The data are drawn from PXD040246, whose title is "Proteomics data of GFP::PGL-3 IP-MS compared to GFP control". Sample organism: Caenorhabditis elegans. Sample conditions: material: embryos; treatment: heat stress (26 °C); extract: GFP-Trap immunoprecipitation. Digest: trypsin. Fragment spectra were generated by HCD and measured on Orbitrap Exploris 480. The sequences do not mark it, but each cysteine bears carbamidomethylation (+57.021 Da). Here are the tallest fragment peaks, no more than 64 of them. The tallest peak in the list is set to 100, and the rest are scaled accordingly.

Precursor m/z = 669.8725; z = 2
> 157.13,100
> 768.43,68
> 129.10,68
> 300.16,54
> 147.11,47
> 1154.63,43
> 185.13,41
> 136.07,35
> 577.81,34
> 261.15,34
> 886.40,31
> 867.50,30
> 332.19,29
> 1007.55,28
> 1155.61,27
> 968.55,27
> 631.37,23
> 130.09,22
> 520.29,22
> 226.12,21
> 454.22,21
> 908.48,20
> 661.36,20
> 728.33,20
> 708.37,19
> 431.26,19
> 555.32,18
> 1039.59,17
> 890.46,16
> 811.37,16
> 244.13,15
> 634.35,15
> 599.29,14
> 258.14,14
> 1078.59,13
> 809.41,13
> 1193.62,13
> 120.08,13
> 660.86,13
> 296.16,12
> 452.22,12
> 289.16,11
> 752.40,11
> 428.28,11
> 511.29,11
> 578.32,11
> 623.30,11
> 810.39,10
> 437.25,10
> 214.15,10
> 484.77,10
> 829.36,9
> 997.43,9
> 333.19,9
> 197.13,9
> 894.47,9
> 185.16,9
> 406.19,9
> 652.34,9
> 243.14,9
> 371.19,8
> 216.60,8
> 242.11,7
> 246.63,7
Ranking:
* ALDATVHTVVANK 99%
PTMs: none
Precursor mass error: +0.1 ppm
Share of listed intensity explained: 69%
Protein match: Protein disulfide-isomerase A6 homolog (pdi-6, Q11067)
Residues: 219-231
Species: Caenorhabditis elegans
Specificity: one end was not made by the enzyme
What each peak is:
147.11	y1
261.15	y2
332.19	y3
431.26	y4
631.37	y6
768.43	y7
867.50	y8
968.55	y9
484.77	y9++
1039.59	y10
520.29	y10++
1154.63	y11
577.81	y11++
634.35	y12++
185.13	b2
300.16	b3
371.19	b4
708.37	b7
809.41	b8
908.48	b9
1007.55	b10
1078.59	b11
129.10	y1-H2O
130.09	y1-NH3
243.14	y2-H2O
244.13	y2-NH3
511.29	y10-H2O++
454.22	b5-H2O
890.46	b9-H2O
157.13	a2
660.86	precursor-H2O++
661.36	precursor-NH3++
437.25	internal VHTV